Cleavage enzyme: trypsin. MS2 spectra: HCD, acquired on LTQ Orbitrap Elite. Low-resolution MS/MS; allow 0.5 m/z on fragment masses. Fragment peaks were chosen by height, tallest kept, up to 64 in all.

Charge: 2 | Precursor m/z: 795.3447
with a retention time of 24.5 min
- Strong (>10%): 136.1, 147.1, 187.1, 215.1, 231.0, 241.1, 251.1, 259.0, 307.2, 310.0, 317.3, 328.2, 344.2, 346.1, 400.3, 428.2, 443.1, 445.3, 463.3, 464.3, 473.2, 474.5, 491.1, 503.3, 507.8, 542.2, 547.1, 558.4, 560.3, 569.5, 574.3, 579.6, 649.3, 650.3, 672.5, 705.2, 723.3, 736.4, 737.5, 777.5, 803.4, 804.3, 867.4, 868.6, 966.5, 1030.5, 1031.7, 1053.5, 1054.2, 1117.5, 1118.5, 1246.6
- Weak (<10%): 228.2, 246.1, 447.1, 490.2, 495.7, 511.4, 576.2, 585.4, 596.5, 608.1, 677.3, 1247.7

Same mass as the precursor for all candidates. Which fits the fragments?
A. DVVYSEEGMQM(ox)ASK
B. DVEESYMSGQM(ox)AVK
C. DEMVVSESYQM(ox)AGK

It is B, DVEESYMSGQM(ox)AVK.

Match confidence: near certain, 99%
Peak labels: a2+ = 187.1, y8+ = 867.4, y7+ = 736.4, y10+ = 1117.5, b2+ = 215.1, y9+ = 1030.5, y6+ = 649.3, b3+ = 344.2, y11+ = 1246.6, y1+ = 147.1, b4+ = 473.2, y8+ 13C = 868.6, b5-H2O+ = 542.2, y7+ 13C = 737.5, a4+ = 445.3, imm. Y = 136.1, b6-H2O+ = 705.2, b6+ = 723.3, y10+ 13C = 1118.5, y6+ 13C = 650.3, y4+ = 464.3, y3+ = 317.3, b5+ = 560.3, y9+ 13C = 1031.7, y5-H2O+ = 574.3, y11+ 13C = 1247.7, y2-H2O+ = 228.2, y2+ = 246.1